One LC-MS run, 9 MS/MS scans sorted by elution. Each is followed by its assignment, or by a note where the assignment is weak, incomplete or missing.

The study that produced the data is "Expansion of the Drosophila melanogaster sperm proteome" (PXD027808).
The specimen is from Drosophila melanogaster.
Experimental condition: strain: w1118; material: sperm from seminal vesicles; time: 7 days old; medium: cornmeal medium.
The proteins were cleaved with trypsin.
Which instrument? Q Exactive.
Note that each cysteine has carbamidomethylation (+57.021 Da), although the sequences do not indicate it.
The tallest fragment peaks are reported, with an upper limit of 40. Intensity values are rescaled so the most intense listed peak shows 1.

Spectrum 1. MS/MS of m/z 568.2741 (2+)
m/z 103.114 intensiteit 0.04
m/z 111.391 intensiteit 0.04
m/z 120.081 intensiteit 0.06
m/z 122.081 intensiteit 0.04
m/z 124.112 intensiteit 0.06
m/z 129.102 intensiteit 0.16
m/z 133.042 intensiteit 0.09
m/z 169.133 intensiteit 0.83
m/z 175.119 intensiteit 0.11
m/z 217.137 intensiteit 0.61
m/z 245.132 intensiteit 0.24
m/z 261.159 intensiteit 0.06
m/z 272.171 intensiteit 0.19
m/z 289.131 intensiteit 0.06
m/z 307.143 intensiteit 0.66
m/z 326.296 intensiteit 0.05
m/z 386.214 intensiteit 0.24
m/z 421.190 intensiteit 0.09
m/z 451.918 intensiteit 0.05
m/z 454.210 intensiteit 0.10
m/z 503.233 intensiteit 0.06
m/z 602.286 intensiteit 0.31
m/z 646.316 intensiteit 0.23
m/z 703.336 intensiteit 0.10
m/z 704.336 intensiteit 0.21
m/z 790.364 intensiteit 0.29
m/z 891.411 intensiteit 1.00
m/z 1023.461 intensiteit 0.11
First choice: LMTSTTDNPR [99%]
Formula: C45H78N14O18S | Theoretical neutral mass: 1134.5339 Da | Bonds covered: 7 of 9 | Source protein: IP10558p (Dmel\CG13501, Q9W2A3) | Protein's organism: Drosophila melanogaster | Stretches of unproven order: L1-M2, T6-D7
Fragment matches:
175.119: y(1)
272.171: y(2)
386.214: y(3)
602.286: y(5)
703.336: y(6)
790.364: y(7)
891.411: y(8)
245.132: b(2)
217.137: a(2)

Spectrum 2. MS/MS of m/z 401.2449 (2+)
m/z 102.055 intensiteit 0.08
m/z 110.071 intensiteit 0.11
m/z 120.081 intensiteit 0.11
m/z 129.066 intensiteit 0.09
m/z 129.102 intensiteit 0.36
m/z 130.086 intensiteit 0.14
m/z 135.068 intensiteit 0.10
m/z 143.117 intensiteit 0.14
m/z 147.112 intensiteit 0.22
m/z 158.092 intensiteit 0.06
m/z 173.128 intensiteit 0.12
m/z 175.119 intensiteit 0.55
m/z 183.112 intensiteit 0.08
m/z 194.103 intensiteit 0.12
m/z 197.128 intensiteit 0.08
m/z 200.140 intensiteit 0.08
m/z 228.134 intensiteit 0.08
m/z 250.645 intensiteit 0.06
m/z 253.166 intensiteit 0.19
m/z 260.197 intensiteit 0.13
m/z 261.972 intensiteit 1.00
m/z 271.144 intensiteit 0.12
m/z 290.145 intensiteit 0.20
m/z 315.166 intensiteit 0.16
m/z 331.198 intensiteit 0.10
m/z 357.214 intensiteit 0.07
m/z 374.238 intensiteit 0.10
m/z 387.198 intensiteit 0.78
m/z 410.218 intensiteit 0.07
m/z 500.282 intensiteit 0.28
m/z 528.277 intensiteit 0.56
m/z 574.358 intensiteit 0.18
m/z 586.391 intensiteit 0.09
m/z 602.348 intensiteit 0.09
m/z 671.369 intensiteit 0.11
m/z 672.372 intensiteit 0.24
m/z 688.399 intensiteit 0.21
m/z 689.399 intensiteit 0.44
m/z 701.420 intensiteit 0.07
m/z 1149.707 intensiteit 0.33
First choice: INSLNLK [99%]
Formula: C35H64N10O11 | Theoretical neutral mass: 800.4756 Da | Bonds covered: 6 of 6 | Source protein: Occludin-Related Y (ORY, Q5LJN3) | Protein's organism: Drosophila melanogaster | Stretches of unproven order: none
Fragment matches:
147.112: y(1)
260.197: y(2)
374.238: y(3)
574.358: y(5)
688.399: y(6)
228.134: b(2)
315.166: b(3)
129.102: y(1)-H2O
130.086: y(1)-NH3
357.214: y(3)-NH3
671.369: y(6)-NH3
200.140: a(2)

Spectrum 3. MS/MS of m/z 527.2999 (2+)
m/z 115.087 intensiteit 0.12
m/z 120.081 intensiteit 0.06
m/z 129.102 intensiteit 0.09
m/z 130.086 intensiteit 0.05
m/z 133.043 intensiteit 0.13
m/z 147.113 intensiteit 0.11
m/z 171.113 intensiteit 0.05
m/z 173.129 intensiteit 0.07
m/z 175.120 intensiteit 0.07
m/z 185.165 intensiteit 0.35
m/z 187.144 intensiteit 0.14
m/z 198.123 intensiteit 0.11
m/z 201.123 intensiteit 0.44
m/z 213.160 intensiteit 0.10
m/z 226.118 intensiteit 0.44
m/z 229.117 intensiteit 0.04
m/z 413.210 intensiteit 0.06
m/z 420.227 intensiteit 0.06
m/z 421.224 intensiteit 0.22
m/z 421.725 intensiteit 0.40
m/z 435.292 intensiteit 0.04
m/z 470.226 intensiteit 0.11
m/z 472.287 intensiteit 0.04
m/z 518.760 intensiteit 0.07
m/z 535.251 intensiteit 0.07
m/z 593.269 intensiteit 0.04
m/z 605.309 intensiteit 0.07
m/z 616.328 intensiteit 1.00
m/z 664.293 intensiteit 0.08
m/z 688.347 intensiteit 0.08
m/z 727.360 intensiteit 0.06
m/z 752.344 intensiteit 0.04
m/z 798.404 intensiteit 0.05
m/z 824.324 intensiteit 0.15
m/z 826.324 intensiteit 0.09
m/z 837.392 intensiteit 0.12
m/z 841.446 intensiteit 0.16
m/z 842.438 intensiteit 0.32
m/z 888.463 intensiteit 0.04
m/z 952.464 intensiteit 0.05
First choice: LVPQPGSLDK [90%]
Formula: C47H80N12O15 | Theoretical neutral mass: 1052.5866 Da | Bonds covered: 3 of 9 | Source protein: Accessory gland protein Acp36DE (Acp36DE, Q9V3R1) | Protein's organism: Drosophila melanogaster | Stretches of unproven order: L1-V2, P3-Q4, P5-D9
Fragment matches:
147.113: y(1)
616.328: y(6)
841.446: y(8)
421.224: y(8)²⁺
213.160: b(2)
129.102: y(1)-H2O
130.086: y(1)-NH3
727.360: y(7)-NH3
185.165: a(2)
470.226: internal PGSLD
Likely also present: DLCEDAMAK, 2+, precursor 526.72. Ions: b(2) 229.117, y(4) 420.227, y(5) 535.251, y(6) 664.293, y(7) 824.324

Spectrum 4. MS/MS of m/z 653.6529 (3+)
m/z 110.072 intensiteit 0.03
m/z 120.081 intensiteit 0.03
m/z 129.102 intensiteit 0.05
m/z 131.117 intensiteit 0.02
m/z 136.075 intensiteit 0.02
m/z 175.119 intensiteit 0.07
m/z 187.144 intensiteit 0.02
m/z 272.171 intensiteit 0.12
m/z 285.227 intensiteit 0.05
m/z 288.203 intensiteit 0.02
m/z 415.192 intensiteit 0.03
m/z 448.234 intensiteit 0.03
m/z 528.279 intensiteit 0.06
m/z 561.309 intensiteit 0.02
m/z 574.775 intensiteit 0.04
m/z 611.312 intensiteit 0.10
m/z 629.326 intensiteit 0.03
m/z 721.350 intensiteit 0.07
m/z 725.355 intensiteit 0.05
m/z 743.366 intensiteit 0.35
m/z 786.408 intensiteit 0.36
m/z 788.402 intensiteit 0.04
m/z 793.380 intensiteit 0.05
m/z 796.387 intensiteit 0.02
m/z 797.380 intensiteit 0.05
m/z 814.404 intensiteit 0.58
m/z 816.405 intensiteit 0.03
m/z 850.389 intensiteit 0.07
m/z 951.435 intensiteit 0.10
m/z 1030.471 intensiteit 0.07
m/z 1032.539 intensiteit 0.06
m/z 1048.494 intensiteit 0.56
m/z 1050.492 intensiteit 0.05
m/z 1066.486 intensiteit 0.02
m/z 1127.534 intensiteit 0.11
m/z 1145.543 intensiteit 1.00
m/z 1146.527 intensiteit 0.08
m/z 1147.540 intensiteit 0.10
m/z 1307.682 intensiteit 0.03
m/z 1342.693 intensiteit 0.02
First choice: REELTNAPPTECLCLR [99%]
Formula: C80H135N25O28S2 | Theoretical neutral mass: 1957.9350 Da | Bonds covered: 13 of 15 | Stretches of unproven order: R1-E3
Fragment matches:
175.119: y(1)
288.203: y(2)
448.234: y(3)
561.309: y(4)
721.350: y(5)
850.389: y(6)
951.435: y(7)
1048.494: y(8)
1145.543: y(9)
415.192: b(3)
528.279: b(4)
629.326: b(5)
743.366: b(6)
814.404: b(7)
1030.471: y(8)-H2O
1127.534: y(9)-H2O
611.312: b(5)-H2O
725.355: b(6)-H2O
796.387: b(7)-H2O
797.380: b(7)-NH3
786.408: a(7)

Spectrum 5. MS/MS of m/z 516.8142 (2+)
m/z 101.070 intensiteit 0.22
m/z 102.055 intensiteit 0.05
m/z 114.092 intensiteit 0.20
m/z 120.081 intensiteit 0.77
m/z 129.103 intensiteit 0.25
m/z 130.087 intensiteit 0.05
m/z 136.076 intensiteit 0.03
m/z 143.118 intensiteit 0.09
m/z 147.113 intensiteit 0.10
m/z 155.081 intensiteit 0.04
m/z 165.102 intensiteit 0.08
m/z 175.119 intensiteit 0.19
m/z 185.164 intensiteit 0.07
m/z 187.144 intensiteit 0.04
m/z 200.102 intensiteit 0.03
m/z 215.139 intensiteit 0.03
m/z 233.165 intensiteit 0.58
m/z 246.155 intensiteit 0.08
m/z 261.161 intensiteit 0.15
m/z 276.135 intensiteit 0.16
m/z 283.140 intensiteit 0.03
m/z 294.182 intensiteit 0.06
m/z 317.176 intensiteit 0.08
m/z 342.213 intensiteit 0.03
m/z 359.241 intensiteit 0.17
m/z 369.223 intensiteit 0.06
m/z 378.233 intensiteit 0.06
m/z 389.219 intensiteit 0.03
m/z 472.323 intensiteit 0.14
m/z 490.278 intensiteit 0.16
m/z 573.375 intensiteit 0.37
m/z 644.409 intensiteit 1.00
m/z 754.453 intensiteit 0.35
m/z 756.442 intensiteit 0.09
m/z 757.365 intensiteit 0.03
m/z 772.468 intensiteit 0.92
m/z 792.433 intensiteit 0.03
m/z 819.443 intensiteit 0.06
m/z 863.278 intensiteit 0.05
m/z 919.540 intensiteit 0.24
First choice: IFQATILAR [99%]
Formula: C48H81N13O12 | Theoretical neutral mass: 1031.6128 Da | Bonds covered: 8 of 8 | Source protein: Radial spoke head protein 9 homolog (Rsph9, Q8T3V7) | Protein's organism: Drosophila melanogaster | Stretches of unproven order: none
Fragment matches:
175.119: y(1)
246.155: y(2)
359.241: y(3)
472.323: y(4)
573.375: y(5)
644.409: y(6)
772.468: y(7)
919.540: y(8)
261.161: b(2)
389.219: b(3)
342.213: y(3)-NH3
754.453: y(7)-H2O
233.165: a(2)
187.144: internal TI-CO
200.102: internal QA
215.139: internal TI
276.135: internal FQ
101.070: Imm-Q
120.081: Imm-F

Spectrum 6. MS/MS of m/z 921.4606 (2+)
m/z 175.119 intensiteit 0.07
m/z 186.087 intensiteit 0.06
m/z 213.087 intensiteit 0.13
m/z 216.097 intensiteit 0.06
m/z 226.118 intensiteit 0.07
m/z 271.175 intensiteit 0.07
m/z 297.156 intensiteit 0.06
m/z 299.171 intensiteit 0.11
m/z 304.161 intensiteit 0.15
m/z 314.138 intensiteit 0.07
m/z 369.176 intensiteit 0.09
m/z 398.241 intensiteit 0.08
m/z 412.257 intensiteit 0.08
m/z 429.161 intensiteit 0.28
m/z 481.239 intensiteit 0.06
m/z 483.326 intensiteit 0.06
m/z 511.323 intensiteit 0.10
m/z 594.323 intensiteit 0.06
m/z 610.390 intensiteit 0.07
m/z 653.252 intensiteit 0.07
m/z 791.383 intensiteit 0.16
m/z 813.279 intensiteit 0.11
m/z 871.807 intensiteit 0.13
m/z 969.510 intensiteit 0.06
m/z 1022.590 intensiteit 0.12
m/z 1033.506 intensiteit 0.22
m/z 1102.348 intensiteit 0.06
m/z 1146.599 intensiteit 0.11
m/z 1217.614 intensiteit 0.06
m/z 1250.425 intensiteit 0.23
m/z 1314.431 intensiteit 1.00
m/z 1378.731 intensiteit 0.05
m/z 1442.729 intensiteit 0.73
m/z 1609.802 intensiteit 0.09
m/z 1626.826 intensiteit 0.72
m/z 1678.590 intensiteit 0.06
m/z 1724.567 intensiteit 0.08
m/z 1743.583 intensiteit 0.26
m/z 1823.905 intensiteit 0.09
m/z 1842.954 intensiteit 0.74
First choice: NTPSPQAILENANVM[Oxidation]AR [90%]
Formula: C76H128N24O27S | Theoretical neutral mass: 1840.9101 Da | Bonds covered: 7 of 16 | Stretches of unproven order: N1-T2, P3-S4, P5-Q6, L9-E10, N11-A16
Fragment matches:
175.119: y(1)
791.383: y(7)
1033.506: y(9)
1146.599: y(10)
1217.614: y(11)
1442.729: y(13)
1626.826: y(15)
216.097: b(2)
969.510: y(9)-CH4SO
1378.731: y(13)-CH4SO
1609.802: y(15)-NH3
297.156: internal PQA
481.239: internal PSPQA
594.323: internal PSPQAI
Likely also present: GAGLIVVQGQVPDTDPDCECSM[Oxidation]DER, 3+, precursor 922.06. Ions: b(3) 186.087, b(4) 299.171, y(2) 304.161, b(5) 412.257, b(6) 511.323, b(7) 610.390, y(5) 653.252, y(6) 813.279, b(11) 1022.590, y(10) 1314.431

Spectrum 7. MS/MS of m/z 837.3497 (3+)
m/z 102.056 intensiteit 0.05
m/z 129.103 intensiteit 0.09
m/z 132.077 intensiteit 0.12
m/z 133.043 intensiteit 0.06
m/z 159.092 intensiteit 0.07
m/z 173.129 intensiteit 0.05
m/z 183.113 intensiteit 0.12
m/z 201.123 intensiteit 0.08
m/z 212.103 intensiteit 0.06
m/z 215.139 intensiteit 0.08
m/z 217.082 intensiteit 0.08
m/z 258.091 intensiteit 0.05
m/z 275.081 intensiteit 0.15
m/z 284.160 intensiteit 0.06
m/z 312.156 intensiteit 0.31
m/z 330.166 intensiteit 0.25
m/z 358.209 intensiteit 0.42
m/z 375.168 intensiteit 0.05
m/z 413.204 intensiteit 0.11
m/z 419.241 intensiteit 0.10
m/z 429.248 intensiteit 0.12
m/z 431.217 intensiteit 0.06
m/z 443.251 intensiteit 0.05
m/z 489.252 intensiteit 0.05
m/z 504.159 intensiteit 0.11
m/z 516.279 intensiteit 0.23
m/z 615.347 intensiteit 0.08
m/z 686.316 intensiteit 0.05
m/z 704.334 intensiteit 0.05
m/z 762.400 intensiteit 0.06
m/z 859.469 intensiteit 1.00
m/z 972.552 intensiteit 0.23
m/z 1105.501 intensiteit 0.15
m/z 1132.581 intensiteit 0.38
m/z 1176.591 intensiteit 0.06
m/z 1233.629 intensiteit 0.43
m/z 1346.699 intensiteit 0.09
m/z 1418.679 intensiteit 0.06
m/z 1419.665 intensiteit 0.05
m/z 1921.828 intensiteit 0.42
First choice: NCWEPCMDPSKPMDLDDFPR [60%]
Fragment matches:
419.241: y(3)
1105.501: y(9)
275.081: b(2)
102.056: Imm-E
133.043: Imm-C(cam)
159.092: Imm-W

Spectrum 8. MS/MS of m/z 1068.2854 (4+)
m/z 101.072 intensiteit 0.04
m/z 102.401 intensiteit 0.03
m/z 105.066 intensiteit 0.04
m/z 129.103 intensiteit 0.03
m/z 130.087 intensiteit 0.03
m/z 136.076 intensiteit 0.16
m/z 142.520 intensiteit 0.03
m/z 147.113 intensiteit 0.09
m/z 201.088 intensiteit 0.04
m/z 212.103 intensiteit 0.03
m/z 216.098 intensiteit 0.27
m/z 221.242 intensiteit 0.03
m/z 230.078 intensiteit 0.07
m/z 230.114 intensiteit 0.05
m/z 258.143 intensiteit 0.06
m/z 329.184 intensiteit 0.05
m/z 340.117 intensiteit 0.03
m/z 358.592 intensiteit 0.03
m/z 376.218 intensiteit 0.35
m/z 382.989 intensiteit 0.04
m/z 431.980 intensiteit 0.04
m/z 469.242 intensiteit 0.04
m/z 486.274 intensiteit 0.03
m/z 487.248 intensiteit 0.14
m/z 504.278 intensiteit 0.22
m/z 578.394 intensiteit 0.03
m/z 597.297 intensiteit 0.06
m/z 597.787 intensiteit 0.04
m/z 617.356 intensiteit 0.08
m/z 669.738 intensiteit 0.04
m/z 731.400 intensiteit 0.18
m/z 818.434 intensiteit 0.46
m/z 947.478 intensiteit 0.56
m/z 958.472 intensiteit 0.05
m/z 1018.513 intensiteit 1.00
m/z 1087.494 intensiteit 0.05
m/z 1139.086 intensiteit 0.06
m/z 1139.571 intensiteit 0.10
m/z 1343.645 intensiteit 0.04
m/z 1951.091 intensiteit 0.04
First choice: SQLGTQTLESQSPSEVLLHIQGPSTYQDNLAESNIQTQK [90%]
Formula: C181H293N51O68 | Theoretical neutral mass: 4269.1037 Da | Bonds covered: 13 of 38 | Source protein: AB hydrolase-1 domain-containing protein (Dmel\CG17097, E2QCS7) | Protein's organism: Drosophila melanogaster | Stretches of unproven order: S1-Q2, G4-T5, Q6-E9, S10-Q21, G22-L30, T37-Q38
Fragment matches:
147.113: y(1)
376.218: y(3)
504.278: y(4)
617.356: y(5)
731.400: y(6)
818.434: y(7)
947.478: y(8)
1018.513: y(9)
216.098: b(2)
329.184: b(3)
487.248: b(5)
958.472: b(9)
1139.086: b(21)²⁺
129.103: y(1)-H2O
130.087: y(1)-NH3
258.143: y(2)-NH3
486.274: y(4)-H2O
1343.645: y(12)-NH3
469.242: b(5)-H2O
597.297: b(6)-H2O
201.088: internal AE
212.103: internal TQ-H2O
230.078: internal DN
230.114: internal TQ
101.072: Imm-Q
136.076: Imm-Y

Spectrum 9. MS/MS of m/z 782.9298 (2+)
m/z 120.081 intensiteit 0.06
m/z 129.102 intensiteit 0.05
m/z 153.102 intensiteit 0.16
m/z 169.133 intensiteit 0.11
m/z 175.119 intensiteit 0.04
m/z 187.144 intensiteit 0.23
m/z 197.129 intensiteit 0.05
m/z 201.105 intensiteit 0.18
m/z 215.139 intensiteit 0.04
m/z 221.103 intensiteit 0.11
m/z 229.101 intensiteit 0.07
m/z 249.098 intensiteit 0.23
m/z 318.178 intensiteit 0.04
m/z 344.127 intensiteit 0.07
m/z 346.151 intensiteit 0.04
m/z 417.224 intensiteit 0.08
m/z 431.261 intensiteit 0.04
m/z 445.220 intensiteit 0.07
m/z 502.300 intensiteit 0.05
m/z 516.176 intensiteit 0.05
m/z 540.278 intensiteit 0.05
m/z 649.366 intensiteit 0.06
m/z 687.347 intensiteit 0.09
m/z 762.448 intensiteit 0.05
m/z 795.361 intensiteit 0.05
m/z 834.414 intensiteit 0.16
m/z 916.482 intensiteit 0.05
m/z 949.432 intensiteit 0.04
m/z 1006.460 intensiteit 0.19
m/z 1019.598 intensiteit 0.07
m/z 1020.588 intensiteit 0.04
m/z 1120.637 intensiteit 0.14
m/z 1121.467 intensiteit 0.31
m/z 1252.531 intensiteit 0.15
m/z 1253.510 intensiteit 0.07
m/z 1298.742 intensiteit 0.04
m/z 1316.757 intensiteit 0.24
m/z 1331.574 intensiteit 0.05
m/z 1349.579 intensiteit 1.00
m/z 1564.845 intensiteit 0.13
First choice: [Gln->pyro-Glu]-QHPVTGSIIFALGNK [99%]
Formula: C72H113N19O20 | Theoretical neutral mass: 1563.8409 Da | Bonds covered: 9 of 14 | Stretches of unproven order: Q1-H2, G6-I8, G13-K15
Fragment matches:
318.178: y(3)
431.261: y(4)
502.300: y(5)
649.366: y(6)
762.448: y(7)
1019.598: y(10)
1120.637: y(11)
1316.757: y(13)
249.098: b(2)
346.151: b(3)
445.220: b(4)
916.482: b(9)
129.102: y(1)-H2O
1298.742: y(13)-H2O
221.103: a(2)
417.224: a(4)
1564.845: precursor
120.081: Imm-F
Likely also present: TIPMDGDFFTYTR, 2+, precursor 782.36. Ions: y(1) 175.119, b(2) 215.139, y(4) 540.278, y(5) 687.347, y(6) 834.414, y(8) 1006.460, y(10) 1252.531, y(11) 1349.579